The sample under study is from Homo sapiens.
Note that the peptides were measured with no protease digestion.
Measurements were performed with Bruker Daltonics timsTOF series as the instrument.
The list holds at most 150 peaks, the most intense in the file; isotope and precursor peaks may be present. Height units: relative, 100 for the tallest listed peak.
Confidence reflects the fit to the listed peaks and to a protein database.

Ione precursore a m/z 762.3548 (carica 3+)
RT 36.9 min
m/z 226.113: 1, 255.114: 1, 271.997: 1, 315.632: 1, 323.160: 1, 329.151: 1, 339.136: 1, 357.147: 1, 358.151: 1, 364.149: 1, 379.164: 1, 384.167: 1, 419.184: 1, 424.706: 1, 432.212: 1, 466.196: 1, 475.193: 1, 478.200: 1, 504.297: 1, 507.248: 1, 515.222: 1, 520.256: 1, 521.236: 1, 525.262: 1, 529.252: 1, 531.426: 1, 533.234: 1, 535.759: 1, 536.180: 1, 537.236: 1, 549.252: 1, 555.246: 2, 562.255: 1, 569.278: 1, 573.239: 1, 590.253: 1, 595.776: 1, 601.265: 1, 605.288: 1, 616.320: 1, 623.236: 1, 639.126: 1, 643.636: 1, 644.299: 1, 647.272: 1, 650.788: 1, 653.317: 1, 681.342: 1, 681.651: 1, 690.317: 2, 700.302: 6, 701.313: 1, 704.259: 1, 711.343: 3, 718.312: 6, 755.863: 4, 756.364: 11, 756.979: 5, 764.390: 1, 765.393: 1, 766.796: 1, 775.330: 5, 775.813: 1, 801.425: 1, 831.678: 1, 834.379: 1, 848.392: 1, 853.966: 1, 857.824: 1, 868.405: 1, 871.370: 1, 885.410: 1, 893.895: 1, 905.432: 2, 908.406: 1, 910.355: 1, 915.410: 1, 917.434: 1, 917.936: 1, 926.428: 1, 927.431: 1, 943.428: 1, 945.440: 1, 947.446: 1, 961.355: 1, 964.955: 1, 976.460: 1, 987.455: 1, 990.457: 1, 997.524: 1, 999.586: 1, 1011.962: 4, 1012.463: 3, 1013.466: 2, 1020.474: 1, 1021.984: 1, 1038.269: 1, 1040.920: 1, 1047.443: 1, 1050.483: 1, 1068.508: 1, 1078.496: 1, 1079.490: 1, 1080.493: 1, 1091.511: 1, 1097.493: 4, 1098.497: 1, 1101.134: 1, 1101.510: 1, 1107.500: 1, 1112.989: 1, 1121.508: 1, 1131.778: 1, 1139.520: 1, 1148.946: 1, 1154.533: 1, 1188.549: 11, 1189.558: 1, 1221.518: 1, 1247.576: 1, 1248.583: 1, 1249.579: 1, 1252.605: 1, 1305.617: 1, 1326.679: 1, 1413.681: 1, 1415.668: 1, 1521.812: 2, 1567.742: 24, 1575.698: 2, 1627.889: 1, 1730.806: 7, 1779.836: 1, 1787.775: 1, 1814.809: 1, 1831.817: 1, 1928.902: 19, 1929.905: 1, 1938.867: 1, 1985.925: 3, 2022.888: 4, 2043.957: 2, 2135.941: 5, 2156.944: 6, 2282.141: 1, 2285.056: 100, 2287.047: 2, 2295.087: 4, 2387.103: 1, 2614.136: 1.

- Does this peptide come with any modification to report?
  None.

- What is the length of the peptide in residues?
  Length: 23 residues.

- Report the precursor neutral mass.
  Taking the proton mass 1.00728 off the m/z and then multiplying by 3 gives 2284.043 Da.

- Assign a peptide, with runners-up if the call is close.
  AGGGGGPTYGPPQPWGHPDVHIM, confident, 99%

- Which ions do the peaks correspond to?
  2285.056 (precursor), 1567.742 (y14), 1928.902 (y17), 1188.549 (y10), 756.364 (precursor-18^3), 1730.806 (y15), 700.302 (b9-18), 718.312 (b9), 2156.944 (y21), 775.330 (b10), 755.863 (y13^2), 2022.888 (b21), 1097.493 (b13), 1011.962 (b21^2), 1985.925 (y18), 1012.463 (b21^2 13C), 711.343 (y6), 555.246 (b8), 905.432 (y8), 690.317 (a9), 1814.809 (y16-17), 537.236 (b8-18), 701.313 (b9-18 13C), 357.147 (b6), 964.955 (y17^2), 329.151 (a6), 1929.905 (y17 13C), 848.392 (y7), 1068.508 (b22^2), 1831.817 (y16), 893.895 (b19^2), 943.428 (b20^2), 1021.984 (y19^2), 1050.483 (y20^2), 339.136 (b6-18), 424.706 (y7^2), 1107.500 (y22^2), 1189.558 (y10 13C), 226.113 (internal PQ), 1079.490 (b13-18), 358.151 (b6 13C), 1098.497 (b13 13C), 419.184 (internal GPTY), 1080.493 (b13-18 13C), 1413.681 (y12), 1091.511 (y9)

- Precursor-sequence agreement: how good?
  m/z calculated: 762.3567. Resulting error: -2.5 ppm.

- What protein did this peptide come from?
  Serrate RNA effector molecule homolog (SRRT, Q9BXP5), residues 101 to 123.

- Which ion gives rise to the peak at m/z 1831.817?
  m/z: 1831.817 | Ion: y16 | Description: the last 16 residues (TYGPPQPWGHPDVHIM), charge 1+